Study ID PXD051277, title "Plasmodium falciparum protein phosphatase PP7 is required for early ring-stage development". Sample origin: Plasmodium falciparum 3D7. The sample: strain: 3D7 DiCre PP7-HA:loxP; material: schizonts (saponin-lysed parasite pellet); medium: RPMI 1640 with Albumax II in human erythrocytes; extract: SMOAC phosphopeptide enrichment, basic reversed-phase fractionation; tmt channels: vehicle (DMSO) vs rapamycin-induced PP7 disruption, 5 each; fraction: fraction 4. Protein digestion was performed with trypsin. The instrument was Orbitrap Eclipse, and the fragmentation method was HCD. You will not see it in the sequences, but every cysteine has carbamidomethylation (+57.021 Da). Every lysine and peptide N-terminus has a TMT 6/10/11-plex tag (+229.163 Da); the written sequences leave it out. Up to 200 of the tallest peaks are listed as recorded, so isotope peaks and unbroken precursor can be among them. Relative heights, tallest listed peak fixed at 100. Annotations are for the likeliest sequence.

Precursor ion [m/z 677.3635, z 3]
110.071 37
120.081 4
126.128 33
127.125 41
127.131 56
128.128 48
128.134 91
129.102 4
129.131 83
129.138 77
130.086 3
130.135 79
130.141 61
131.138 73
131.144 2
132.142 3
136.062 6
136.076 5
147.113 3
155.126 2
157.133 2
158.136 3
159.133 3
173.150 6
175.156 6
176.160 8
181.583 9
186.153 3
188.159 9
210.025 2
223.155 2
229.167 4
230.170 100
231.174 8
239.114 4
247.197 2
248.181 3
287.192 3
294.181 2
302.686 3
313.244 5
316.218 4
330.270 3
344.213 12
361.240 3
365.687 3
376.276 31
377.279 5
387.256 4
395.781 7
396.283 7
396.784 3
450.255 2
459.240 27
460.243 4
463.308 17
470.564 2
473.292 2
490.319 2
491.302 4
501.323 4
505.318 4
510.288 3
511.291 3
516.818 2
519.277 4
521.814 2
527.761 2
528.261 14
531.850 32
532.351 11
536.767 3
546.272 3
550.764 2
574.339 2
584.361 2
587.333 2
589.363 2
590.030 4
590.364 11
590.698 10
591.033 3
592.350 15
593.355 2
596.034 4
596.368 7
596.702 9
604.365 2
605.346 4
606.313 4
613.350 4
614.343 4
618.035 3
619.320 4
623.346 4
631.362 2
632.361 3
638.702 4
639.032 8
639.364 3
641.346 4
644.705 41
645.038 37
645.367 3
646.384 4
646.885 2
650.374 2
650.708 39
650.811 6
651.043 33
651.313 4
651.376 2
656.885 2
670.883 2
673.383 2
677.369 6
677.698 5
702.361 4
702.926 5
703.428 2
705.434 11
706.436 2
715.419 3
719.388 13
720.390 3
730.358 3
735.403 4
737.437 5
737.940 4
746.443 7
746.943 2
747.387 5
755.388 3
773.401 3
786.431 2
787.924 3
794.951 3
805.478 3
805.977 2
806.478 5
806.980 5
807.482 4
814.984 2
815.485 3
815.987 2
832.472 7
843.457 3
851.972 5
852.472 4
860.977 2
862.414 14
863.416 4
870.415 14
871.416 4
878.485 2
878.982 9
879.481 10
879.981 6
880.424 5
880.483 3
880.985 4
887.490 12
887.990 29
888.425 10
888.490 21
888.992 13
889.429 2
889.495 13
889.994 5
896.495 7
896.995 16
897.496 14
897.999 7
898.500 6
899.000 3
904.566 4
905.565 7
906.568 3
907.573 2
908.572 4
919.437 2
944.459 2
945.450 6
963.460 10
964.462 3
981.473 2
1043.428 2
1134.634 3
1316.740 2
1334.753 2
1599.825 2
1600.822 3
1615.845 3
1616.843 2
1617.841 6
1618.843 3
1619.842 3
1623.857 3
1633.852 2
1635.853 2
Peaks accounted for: 376.276 y_1 +K, 463.308 y_2 +S, 592.350 y_3 +E, 705.434 y_4 +I, 531.850 y_5++ +K, 589.363 y_6++ +D, 646.384 y_7++ +N, 702.926 y_8++ +I, 786.431 y_9++ +S[+79.9663], 344.213 b_1 +N, 459.240 b_2 +D, 223.155 y_2-H2O++, 574.339 y_3-H2O, 737.437 y_9-H3PO4++, 794.951 y_10-H3PO4++, 528.261 b_3-H3PO4, 641.346 b_4-H3PO4, 755.388 b_5-H3PO4, 870.415 b_6-H3PO4, 614.343 b_7-H3PO4++, 670.883 b_8-H3PO4++, 735.403 b_9-H3PO4++, 316.218 a_1, 644.705 p-H3PO4+++, 587.333 int. NDK, 715.419 int. DKIE, 230.170 whole tag, 126.128 reporter, 127.125 reporter, 127.131 reporter, 128.128 reporter, 128.134 reporter, 129.131 reporter, 129.138 reporter, 130.135 reporter, 130.141 reporter, 131.138 reporter, 131.144 reporter, 132.142 reporter iso1, 231.174 whole tag iso1, 377.279 y_1 iso1, 460.243 b_2 iso1, 532.351 y_5++ iso1, 593.355 y_3 iso1, 645.038 p-H3PO4+++ iso1, 646.885 y_7++ iso1, 703.428 y_8++ iso1, 706.436 y_4 iso1, 737.940 y_9-H3PO4++ iso1, 871.416 b_6-H3PO4 iso1
Hits: {"NDS[+79.9663]INDKIESK": "high, 99%"}
Modifications: phosphorylation on S3
Theoretical neutral mass: 2029.0701 Da
Precursor error: -0.7 ppm
Intensity explained: 58%
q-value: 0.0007
Source protein: Uncharacterized protein (PF3D7_1312800, Q8IEJ4)
Location: 1721-1731
Stretches of unproven order: none